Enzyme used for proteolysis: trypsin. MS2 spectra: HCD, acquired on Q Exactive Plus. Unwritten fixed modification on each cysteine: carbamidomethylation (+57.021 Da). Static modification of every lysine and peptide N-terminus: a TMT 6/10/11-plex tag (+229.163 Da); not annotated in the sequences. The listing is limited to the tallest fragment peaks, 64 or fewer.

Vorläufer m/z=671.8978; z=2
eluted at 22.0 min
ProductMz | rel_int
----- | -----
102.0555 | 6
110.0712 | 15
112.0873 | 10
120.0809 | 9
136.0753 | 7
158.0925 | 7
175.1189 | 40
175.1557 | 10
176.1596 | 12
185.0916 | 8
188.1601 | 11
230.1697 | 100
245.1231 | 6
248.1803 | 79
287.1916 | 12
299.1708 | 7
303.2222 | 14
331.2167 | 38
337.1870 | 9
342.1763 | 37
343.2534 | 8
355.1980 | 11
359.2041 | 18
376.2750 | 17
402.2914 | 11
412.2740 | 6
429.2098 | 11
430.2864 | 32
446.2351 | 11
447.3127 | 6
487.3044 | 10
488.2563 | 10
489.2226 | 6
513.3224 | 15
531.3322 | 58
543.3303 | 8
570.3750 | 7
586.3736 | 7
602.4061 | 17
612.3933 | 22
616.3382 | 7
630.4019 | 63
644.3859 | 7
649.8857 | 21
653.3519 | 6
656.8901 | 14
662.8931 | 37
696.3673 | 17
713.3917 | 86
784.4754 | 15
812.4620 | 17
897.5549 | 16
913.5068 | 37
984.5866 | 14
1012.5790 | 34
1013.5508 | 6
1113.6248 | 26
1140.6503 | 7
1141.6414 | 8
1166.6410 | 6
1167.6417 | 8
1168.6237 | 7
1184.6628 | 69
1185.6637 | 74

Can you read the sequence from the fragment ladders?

The 2+ precursor ion, m/z 671.8978, has neutral mass 1341.781 Da.

y series (read from the C-terminus; start 19.018, water plus a proton):
y1 175.1189: +156.1011 = R
y3 359.2041: +184.0852 = a gap (could be P + S, in either order)
y4 446.2351: +87.0310 = S
y6 616.3382: +170.1031 = a gap (could be A + V, or G + L/I, in either order)
y7 713.3917: +97.0535 = P
y8 812.4620: +99.0703 = V
y9 913.5068: +101.0448 = T
y10 1012.5790: +99.0722 = V
Spacing between the final y ion and MH+: 330.21 = T with the terminal +229.16

The b series goes from the N-terminus, and its starting value is a proton (1.007):
b1 331.2167: +330.2094 = T with the terminal +229.16
b2 430.2864: +99.0697 = V
b3 531.3322: +101.0458 = T
b4 630.4019: +99.0697 = V
b6 784.4754: +154.0735 = a gap (could be G + P, in either order)
b7 897.5549: +113.0795 = L/I
b8 984.5866: +87.0317 = S
End of the b ladder to MH+ - H2O: 340.19 = a gap of unknown composition

From b 784.4754, y 616.3382 and the neutral mass: 57.02 = G

Putting the steps together: TVTVPGLS(184.0852 Da)R. This is not a full sequence. Read L as L or I.

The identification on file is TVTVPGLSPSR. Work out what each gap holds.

184.0852 Da is PS, whose residues add up to 184.085.
The whole peptide comes to 1341.782 Da, against 1341.781 measured.

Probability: 99%
Annotation:
y1 +R	175.1189
y3 +PS	359.2041
y4 +S	446.2351
y6 +GL	616.3382
y7 +P	713.3917
y8 +V	812.4620
y9 +T	913.5068
y10 +V	1012.5790
b1 +T	331.2167
b2 +V	430.2864
b3 +T	531.3322
b4 +V	630.4019
b6 +PG	784.4754
b7 +L	897.5549
b8 +S	984.5866
y1-NH3	158.0925
y2-NH3	245.1231
y3-NH3	342.1763
y4-NH3	429.2098
y7-NH3	696.3673
b2-H2O	412.2740
b3-H2O	513.3224
b4-H2O	612.3933
a1	303.2222
a2	402.2914
a4	602.4061
precursor-H2O++	662.8931
int(SP)	185.0916
int(TVPG)	355.1980
imm(R-NH3)	112.0873
cleaved tag	230.1697